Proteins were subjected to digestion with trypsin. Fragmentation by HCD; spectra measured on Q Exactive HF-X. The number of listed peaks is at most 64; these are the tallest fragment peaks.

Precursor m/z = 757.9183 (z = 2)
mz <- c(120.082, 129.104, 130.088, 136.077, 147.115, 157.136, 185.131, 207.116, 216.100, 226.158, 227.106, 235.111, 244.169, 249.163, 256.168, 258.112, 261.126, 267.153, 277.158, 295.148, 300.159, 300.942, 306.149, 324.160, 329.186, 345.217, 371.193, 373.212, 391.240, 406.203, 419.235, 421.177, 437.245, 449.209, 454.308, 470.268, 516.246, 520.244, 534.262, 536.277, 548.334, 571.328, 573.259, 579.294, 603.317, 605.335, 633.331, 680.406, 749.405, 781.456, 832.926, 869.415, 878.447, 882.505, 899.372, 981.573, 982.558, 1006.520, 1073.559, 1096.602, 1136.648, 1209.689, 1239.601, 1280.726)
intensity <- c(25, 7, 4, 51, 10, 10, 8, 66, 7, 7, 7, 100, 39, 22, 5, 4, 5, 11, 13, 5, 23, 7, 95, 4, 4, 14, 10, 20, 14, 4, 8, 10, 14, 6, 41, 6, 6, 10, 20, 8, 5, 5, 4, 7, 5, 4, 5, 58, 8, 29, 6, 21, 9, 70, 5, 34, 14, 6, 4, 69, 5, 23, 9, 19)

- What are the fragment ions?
  147.115: y1 | 244.169: y2 | 454.308: y4 | 680.406: y6 | 781.456: y7 | 882.505: y8 | 981.573: y9 | 1096.602: y10 | 1209.689: y11 | 1280.726: y12 | 235.111: b2 | 306.149: b3 | 419.235: b4 | 534.262: b5 | 633.331: b6 | 129.104: y1-H2O | 130.088: y1-NH3 | 226.158: y2-H2O | 516.246: b5-H2O | 207.116: a2 | 391.240: a4 | 605.335: a6 | 749.405: prec-NH3²⁺ | 157.136: int. AL-CO | 185.131: int. AL | 227.106: int. PE | 256.168: int. AAL | 300.159: int. ALD | 324.160: int. PEP | 437.245: int. PEPL | 136.077: Y immonium

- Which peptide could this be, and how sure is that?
  YAALDVTTPEPLPK (almost certain)

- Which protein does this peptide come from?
  Phosphoglycerate dehydrogenase (KIJ07_06410, A0ABS7V3U0, Leuconostoc gelidum), residues 242 to 255 (other genes whose proteins hold it: 2).

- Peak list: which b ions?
  b2, b3, b4, b5 and b6.

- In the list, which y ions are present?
  y1, y2, y4, y6, y7, y8, y9, y10, y11 and y12.